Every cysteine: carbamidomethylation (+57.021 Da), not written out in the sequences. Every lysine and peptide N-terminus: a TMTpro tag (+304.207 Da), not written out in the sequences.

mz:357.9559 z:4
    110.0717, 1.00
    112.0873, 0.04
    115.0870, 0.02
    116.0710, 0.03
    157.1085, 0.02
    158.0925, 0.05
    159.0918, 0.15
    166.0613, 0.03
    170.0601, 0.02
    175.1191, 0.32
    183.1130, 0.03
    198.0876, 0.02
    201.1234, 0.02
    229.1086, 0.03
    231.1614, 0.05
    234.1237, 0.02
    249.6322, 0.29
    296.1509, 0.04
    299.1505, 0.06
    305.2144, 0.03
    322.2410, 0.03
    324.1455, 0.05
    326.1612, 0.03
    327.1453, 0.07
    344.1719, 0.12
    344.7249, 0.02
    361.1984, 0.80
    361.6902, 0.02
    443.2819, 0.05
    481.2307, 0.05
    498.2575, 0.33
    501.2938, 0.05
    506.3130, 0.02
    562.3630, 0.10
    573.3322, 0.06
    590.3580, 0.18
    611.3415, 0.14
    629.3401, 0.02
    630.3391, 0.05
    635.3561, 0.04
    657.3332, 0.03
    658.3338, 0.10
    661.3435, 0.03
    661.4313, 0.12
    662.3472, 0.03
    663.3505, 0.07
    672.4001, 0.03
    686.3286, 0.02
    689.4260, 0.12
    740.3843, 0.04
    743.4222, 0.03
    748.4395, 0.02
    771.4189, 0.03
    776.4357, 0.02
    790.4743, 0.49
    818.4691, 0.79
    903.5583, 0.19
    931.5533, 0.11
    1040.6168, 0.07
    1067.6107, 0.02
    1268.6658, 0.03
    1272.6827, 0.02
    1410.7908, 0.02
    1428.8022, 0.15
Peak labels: 175.12 [y1 +R] | 361.20 [y2 +W] | 498.26 [y3 +H] | 249.63 [y3^2+] | 611.34 [y4 +L] | 740.38 [y5 +E] | 231.16 [b1^2+ +R] | 590.36 [b2 +E] | 689.43 [b3 +V] | 818.47 [b4 +E] | 931.55 [b5 +L] | 157.11 [y1-H2O] | 158.09 [y1-NH3] | 344.17 [y2-NH3] | 481.23 [y3-NH3] | 361.69 [y5-H2O^2+] | 573.33 [b2-NH3] | 672.40 [b3-NH3] | 562.36 [a2] | 661.43 [a3] | 790.47 [a4] | 903.56 [a5] | 1428.80 [p] | 296.15 [internal HW-CO] | 324.15 [internal HW] | 110.07 [imm H] | 112.09 [imm R-NH3] | 159.09 [imm W] | 305.21 [intact tag]
Top hit: REVELHWR - 0.99
Chemical formula: C58[13C]7H102N18[15N]2O16
Bonds covered: 7 of 7
Protein's organism: Python bivittatus
Observed mass: 1427.794 Da
Order not shown by the fragments: none

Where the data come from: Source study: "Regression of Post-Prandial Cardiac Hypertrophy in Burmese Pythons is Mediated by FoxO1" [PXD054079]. The biological material was derived from Python bivittatus. Conditions of this sample: material: heart ventricle tissue; mixed: pooled feeding timepoints (TMT multiplex). Proteins were proteolysed with trypsin. MS instrument: Q Exactive HF-X. Fragment m/z values are singly charged equivalents where a charge could be assigned, and as recorded otherwise.